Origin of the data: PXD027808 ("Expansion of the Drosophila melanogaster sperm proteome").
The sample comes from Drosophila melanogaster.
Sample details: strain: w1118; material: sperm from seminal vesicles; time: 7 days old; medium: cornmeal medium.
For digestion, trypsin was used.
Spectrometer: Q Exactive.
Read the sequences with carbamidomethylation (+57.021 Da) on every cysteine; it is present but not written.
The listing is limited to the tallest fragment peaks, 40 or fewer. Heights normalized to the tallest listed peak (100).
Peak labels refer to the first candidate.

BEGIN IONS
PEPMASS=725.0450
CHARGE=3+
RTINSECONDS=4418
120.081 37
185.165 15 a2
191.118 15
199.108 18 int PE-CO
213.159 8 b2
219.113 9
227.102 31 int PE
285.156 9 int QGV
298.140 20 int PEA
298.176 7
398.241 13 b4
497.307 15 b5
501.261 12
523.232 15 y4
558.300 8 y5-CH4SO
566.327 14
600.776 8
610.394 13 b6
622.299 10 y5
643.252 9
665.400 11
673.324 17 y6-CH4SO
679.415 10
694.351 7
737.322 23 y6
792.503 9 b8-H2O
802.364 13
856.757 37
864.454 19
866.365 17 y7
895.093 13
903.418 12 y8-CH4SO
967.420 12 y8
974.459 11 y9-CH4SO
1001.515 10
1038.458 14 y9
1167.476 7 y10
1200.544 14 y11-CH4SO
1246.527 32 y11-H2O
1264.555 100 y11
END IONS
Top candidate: VIQGVLLSVPEATEDVNSM(ox)R
Reliability: high
Elemental formula: C92H157N25O33S; Error: +1.6 ppm; Matched intensity: 66%; Bonds covered: 12 of 19; Protein match: Dynein axonemal heavy chain 7 (Dhc36C, A0A6H2EJG3); Protein's organism: Drosophila melanogaster; Measured neutral mass: 2172.113 Da; Order taken from the database: V1-I2, Q3-G4, L7-V9, N17-R20